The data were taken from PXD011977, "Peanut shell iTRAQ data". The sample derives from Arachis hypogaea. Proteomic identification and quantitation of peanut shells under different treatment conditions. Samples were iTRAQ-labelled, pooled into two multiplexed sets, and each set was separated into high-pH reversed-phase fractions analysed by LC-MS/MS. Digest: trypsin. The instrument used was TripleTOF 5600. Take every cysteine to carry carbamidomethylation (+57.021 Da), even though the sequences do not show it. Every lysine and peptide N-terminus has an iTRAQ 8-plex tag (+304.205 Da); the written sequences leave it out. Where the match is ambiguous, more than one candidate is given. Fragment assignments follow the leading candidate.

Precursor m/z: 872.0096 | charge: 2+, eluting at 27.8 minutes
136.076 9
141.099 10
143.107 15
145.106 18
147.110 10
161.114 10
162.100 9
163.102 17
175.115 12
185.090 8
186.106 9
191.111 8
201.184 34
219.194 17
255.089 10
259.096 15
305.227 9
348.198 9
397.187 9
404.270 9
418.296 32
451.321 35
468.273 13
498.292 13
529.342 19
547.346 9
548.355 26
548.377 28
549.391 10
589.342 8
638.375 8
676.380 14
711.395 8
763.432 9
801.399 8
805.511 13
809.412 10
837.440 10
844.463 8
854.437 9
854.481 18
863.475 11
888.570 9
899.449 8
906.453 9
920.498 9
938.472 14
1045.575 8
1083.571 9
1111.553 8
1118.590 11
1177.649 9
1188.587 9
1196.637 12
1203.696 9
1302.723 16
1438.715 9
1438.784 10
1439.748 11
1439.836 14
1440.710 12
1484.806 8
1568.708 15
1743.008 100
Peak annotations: y1 +K = 451.321, y2 +P = 548.377, y5 +GSL = 805.511, y8 +EFD = 1196.637, b1 +I = 418.296, b2 +E = 547.346, b3 +E = 676.380, b5 +FD = 938.472, p-NH3^2 = 863.475
Potential peptides:
- IEEFDGSLPK, 98%
Mods: only the fixed ones; Chemical formula: C65[13C]14H127N17[15N]2O24; Theoretical neutral mass: 1741.9712 Da; Error: +19.2 ppm; Backbone bonds with an ion: 6 of 9; Residues the ladder does not order: F4-D5, G6-L8